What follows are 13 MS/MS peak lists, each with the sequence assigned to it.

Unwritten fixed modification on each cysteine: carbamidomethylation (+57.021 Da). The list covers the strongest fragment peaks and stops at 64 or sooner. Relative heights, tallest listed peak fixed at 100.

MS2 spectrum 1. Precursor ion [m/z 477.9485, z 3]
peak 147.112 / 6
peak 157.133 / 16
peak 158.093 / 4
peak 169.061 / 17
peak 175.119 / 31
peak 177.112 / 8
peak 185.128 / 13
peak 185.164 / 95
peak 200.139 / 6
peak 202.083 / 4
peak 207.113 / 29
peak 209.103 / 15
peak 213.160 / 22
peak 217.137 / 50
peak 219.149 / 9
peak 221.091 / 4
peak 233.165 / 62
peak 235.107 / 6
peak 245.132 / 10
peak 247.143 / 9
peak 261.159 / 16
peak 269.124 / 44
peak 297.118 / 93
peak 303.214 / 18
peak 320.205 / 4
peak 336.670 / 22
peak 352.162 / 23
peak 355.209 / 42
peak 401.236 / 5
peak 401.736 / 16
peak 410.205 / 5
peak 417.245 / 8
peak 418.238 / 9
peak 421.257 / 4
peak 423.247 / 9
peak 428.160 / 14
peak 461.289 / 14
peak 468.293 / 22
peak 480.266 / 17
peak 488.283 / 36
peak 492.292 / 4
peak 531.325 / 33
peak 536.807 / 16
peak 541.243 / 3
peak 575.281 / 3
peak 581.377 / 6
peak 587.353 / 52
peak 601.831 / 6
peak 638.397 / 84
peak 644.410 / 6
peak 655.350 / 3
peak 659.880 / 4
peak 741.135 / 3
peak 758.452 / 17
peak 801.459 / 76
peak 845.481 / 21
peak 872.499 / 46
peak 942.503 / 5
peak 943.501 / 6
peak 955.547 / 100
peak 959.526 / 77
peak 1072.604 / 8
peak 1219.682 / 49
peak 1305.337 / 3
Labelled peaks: 147.112: y1 | 303.214: y2 | 418.238: y3 | 531.325: y4 | 644.410: y5 | 758.452: y6 | 845.481: y7 | 423.247: y7²⁺ | 959.526: y8 | 480.266: y8²⁺ | 1072.604: y9 | 536.807: y9²⁺ | 1219.682: y10 | 659.880: y11²⁺ | 213.160: b2 | 587.353: b5 | 942.503: y8-NH3 | 601.831: y10-NH3²⁺ | 185.164: a2
Top hit: IVFLNSNIIDRK - 99%
PTMs: none
Precursor error: -0.6 ppm
Measured neutral mass: 1430.824 Da

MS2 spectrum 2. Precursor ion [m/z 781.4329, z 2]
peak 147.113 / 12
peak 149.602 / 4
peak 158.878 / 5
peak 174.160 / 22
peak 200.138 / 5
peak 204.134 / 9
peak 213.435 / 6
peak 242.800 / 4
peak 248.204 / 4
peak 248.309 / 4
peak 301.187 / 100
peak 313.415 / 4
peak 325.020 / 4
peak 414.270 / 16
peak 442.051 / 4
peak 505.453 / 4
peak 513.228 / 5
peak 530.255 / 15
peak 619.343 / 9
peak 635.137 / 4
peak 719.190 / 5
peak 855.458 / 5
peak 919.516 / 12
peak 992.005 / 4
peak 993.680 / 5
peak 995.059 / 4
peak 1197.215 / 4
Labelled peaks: 147.113: y1 | 204.134: y2 | 301.187: y3 | 414.270: y4 | 919.516: y8 | 530.255: b5 | 513.228: b5-NH3
Top hit: SSQNLITQYLLPGK - 90%
PTMs: none
Precursor error: +0.1 ppm
Measured neutral mass: 1560.851 Da

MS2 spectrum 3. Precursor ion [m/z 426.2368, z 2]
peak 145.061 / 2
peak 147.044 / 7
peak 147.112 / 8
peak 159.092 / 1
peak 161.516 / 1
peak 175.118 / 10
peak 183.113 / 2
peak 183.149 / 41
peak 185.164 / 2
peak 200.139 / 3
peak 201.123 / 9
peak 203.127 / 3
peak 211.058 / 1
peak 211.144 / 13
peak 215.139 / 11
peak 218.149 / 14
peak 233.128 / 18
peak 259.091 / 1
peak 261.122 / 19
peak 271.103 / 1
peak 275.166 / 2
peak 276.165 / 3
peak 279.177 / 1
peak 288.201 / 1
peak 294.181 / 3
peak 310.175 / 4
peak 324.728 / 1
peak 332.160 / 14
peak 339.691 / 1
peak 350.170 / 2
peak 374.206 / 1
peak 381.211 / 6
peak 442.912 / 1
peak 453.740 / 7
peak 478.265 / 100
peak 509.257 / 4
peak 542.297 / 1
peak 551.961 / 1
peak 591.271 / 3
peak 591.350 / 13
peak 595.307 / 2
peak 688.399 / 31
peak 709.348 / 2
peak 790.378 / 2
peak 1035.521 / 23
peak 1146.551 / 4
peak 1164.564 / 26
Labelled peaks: 147.112: y1 | 218.149: y2 | 381.211: y3 | 478.265: y4 | 591.350: y5 | 688.399: y6 | 261.122: b2 | 374.206: b3 | 200.139: y2-H2O | 201.123: y2-NH3 | 233.128: a2 | 183.149: int(PI-CO) | 211.144: int(PI) | 332.160: int(PYA) | 542.297: int(PIPYA)
Top hit: YPIPYAK - 99%
PTMs: none
Precursor error: +0.2 ppm
Measured neutral mass: 850.459 Da

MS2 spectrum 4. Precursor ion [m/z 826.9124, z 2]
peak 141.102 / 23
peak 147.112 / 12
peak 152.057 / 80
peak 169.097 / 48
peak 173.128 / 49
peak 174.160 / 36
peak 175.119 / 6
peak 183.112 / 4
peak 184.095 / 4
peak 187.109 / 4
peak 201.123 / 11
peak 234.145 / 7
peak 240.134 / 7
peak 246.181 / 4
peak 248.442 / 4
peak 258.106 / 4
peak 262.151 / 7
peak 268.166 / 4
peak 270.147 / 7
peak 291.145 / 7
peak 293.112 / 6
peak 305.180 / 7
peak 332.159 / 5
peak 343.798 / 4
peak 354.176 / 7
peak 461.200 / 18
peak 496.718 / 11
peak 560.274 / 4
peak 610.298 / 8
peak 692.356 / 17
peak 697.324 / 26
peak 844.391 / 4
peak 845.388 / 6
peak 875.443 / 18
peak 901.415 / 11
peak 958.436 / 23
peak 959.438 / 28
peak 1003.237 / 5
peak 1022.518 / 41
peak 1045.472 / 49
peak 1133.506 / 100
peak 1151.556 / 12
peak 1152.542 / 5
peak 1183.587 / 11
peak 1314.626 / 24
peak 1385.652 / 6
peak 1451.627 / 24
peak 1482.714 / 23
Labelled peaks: 147.112: y1 | 246.181: y2 | 875.443: y8 | 1022.518: y9 | 1151.556: y10 | 1314.626: y11 | 1385.652: y12 | 1482.714: y13 | 268.166: b3
Top hit: VAPAYEFSNEDALVK - 99%
PTMs: none
Precursor error: +0.5 ppm
Measured neutral mass: 1651.810 Da

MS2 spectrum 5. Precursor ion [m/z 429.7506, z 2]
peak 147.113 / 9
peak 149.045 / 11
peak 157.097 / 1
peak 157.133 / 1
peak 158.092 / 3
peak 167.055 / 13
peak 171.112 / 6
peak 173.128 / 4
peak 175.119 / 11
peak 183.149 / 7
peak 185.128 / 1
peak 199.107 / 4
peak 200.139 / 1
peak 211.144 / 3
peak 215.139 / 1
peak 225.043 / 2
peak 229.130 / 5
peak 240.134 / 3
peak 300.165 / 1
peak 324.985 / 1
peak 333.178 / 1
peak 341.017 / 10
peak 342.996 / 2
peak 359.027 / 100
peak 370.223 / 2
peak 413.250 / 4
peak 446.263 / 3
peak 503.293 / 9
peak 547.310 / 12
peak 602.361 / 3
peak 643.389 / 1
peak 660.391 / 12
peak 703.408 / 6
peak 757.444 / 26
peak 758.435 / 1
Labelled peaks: 147.113: y1 | 333.178: y3 | 446.263: y4 | 547.310: y5 | 660.391: y6 | 757.444: y7 | 199.107: b2 | 370.223: y7-H2O²⁺ | 171.112: a2
Top hit: TPLTLGEK - 99%
PTMs: none
Precursor error: +0.9 ppm
Measured neutral mass: 857.487 Da

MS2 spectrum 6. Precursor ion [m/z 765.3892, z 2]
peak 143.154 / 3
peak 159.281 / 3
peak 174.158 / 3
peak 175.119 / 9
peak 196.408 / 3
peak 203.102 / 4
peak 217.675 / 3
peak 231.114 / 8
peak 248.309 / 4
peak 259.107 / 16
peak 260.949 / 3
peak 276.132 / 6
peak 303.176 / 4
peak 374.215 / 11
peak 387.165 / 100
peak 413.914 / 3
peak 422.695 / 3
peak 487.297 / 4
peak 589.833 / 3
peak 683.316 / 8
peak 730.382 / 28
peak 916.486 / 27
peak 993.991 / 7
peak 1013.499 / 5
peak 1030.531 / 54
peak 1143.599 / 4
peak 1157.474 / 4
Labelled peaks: 175.119: y1 | 303.176: y2 | 374.215: y3 | 487.297: y4 | 730.382: y6 | 916.486: y8 | 1030.531: y9 | 1143.599: y10 | 259.107: b2 | 387.165: b3 | 1013.499: y9-NH3 | 683.316: b6-H2O | 231.114: a2 | 276.132: int(FQ)
Top hit: [-17.0265]-QFQINSVNEIAQR - 99%
PTMs: cyclisation to pyroglutamate on the N-terminus
Precursor error: +0.3 ppm
Measured neutral mass: 1528.764 Da

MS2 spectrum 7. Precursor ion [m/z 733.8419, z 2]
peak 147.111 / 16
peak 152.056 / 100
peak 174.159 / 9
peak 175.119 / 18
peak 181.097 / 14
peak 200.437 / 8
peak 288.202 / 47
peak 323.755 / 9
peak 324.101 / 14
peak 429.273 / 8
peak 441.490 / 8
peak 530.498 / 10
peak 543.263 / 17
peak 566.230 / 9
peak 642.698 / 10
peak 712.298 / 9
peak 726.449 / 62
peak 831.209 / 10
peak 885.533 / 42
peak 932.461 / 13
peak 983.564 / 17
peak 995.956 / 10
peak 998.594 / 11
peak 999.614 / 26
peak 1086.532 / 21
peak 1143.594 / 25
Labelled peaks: 175.119: y1 | 288.202: y2 | 726.449: y6 | 983.564: y8 | 1143.594: y9 | 324.101: b2
Top hit: YCCEQPLIDLR - 99%
PTMs: only the fixed ones
Precursor error: -0.1 ppm
Measured neutral mass: 1465.669 Da

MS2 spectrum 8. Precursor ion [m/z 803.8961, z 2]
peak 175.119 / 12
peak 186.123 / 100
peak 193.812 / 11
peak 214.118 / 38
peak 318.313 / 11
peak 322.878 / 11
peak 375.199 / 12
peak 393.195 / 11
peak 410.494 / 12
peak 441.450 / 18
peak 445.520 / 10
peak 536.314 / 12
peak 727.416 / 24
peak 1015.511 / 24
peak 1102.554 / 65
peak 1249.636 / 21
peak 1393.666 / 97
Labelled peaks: 175.119: y1 | 375.199: y3 | 727.416: y7 | 1015.511: y10 | 1102.554: y11 | 1249.636: y12 | 1393.666: y14 | 214.118: b2 | 186.123: a2
Top hit: NVGSFSSSNPAALAER - 90%
PTMs: none
Precursor error: +1.8 ppm
Measured neutral mass: 1605.778 Da

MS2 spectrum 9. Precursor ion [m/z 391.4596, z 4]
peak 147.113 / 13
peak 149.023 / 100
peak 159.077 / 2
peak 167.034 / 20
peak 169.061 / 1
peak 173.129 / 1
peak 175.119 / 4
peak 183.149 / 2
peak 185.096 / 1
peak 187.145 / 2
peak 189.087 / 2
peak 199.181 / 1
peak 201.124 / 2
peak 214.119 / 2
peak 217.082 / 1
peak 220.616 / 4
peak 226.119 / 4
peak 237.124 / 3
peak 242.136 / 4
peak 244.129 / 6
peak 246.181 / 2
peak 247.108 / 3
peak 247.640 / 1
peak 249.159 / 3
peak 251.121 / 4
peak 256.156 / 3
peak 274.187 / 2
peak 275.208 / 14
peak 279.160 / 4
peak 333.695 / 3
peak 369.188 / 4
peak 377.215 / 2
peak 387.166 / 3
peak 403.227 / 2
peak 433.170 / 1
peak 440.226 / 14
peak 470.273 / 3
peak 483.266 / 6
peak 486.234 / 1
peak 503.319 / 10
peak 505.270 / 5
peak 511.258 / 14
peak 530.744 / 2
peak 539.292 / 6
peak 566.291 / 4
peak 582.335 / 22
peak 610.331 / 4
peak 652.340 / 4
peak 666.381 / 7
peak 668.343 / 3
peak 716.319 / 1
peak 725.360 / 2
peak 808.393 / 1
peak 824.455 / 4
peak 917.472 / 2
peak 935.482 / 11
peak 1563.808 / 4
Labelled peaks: 147.113: y1 | 275.208: y2 | 503.319: y4 | 666.381: y5 | 333.695: y5²⁺ | 824.455: y7 | 440.226: b4 | 220.616: b4²⁺ | 511.258: b5 | 610.331: b6 | 935.482: y8-H2O | 483.266: a5 | 582.335: a6 | 369.188: int(PRD) | 539.292: int(PRDAV)
Top hit: APRDAVEGTYIDKK - 99%
PTMs: none
Precursor error: -0.5 ppm
Measured neutral mass: 1561.809 Da

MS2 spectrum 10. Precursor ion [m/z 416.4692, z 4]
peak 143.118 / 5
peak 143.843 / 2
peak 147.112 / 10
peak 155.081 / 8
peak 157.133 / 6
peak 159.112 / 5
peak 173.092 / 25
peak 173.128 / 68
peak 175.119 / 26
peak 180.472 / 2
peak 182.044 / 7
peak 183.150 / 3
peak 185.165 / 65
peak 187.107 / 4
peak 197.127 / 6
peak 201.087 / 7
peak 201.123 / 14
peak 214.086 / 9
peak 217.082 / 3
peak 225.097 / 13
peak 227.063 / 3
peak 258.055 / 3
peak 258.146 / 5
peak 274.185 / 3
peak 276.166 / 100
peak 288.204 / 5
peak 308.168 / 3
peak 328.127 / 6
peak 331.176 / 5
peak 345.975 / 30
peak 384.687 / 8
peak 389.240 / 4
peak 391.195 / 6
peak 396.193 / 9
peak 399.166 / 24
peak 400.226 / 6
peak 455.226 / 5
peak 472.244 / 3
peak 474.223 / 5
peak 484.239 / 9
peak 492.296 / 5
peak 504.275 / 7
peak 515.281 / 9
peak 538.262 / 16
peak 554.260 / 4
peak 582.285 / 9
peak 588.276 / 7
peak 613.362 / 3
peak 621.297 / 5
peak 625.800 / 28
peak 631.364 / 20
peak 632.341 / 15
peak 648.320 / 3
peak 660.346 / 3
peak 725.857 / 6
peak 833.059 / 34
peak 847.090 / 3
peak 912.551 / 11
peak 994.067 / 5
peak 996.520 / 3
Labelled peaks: 175.119: y1 | 276.166: y2 | 391.195: y3 | 504.275: y4 | 632.341: y5 | 582.285: y9²⁺ | 625.800: y10²⁺ | 455.226: y11³⁺ | 725.857: y12²⁺ | 484.239: y12³⁺ | 185.165: a2
Top hit: LVSLSHEQHQIDTR - 99%
PTMs: none
Precursor error: -0.5 ppm
Measured neutral mass: 1661.848 Da

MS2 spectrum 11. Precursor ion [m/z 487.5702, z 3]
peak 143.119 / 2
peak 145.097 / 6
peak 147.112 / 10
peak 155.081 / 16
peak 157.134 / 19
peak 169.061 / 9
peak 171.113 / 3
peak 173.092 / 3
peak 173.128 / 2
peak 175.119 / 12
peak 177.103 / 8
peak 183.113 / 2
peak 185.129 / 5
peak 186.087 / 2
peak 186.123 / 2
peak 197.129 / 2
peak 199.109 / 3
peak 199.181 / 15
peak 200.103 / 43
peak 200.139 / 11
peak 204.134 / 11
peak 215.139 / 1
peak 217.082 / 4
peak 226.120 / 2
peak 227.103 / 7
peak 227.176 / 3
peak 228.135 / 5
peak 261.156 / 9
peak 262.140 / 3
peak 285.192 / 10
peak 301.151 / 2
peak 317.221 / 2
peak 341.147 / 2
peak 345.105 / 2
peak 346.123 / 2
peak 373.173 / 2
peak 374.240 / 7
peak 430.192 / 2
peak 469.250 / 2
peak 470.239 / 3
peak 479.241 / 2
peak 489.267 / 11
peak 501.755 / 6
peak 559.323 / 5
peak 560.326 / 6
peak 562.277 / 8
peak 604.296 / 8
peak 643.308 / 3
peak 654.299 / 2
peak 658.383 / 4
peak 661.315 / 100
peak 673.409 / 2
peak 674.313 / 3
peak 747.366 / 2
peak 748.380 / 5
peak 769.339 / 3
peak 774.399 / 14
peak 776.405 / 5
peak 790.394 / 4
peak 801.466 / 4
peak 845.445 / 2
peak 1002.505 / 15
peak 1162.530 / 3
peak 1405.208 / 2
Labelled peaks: 562.277: y4 | 776.405: y6 | 1002.505: y8 | 501.755: y8²⁺ | 1162.530: y9 | 674.313: y11²⁺ | 171.113: b2 | 143.119: a2
Top hit: LGQCPEITSHRY - 90%
PTMs: only the fixed ones
Precursor error: +0.7 ppm
Measured neutral mass: 1459.689 Da

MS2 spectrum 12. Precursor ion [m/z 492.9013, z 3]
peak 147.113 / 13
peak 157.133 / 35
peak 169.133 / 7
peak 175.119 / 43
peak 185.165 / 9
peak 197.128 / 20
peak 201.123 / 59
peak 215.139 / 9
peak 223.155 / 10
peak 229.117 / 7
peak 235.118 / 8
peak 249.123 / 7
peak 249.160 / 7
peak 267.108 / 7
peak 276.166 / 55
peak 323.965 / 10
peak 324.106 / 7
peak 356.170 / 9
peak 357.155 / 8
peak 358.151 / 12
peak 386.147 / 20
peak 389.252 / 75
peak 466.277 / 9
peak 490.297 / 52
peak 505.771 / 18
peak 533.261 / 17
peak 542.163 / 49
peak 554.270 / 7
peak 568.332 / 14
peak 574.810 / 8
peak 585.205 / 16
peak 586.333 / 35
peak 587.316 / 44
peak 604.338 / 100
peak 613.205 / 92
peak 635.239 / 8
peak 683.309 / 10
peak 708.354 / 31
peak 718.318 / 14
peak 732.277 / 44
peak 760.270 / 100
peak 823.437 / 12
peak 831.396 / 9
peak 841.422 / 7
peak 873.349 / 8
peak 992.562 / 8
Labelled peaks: 175.119: y1 | 276.166: y2 | 389.252: y3 | 490.297: y4 | 604.338: y5 | 542.163: b4 | 613.205: b5 | 760.270: b6 | 873.349: b7 | 586.333: y5-H2O | 587.316: y5-NH3 | 585.205: a5 | 732.277: a6 | 197.128: int(TL-H2O) | 215.139: int(TL) | 267.108: int(EH) | 356.170: int(HAF)
Top hit: DCEHAFINTLTR - 99%
PTMs: only the fixed ones
Precursor error: -0.4 ppm
Measured neutral mass: 1475.682 Da

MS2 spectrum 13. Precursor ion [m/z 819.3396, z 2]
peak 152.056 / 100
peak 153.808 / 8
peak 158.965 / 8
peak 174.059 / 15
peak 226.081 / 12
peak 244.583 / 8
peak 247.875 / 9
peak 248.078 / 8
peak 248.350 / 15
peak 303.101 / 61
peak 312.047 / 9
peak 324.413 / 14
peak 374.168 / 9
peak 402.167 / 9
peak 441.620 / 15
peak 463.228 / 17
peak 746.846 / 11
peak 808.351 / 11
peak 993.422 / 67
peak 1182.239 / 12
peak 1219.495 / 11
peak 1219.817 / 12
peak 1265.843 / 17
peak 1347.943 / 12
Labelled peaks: 463.228: y5 | 808.351: y8 | 993.422: y10 | 174.059: b1 | 303.101: b2 | 402.167: b3 | 1219.495: y12-NH3 | 374.168: a3
Top hit: [+42.0106]-MEVNEGQDTEGGSSR - 90%
PTMs: acetylation on the N-terminus
Precursor error: +0.7 ppm
Measured neutral mass: 1636.665 Da

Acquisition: The sample originates from Caenorhabditis elegans. RNA pulldown study to find proteins that read 5-methylcytosine (m5C) and its oxidised derivatives (hm5C, hm5Cm, f5C) in C. elegans. Biotinylated RNA baits carrying modified cytosines in single-strand, double-strand and loop contexts were incubated with whole-worm lysates from gravid adults, with beads-only and unmodified-C baits as controls, in biological triplicate. The digest was prepared with trypsin. Mass spectrometer used: Q Exactive. The peak lists were processed by MaxQuant, which moves fragments of known charge to their 1+ m/z.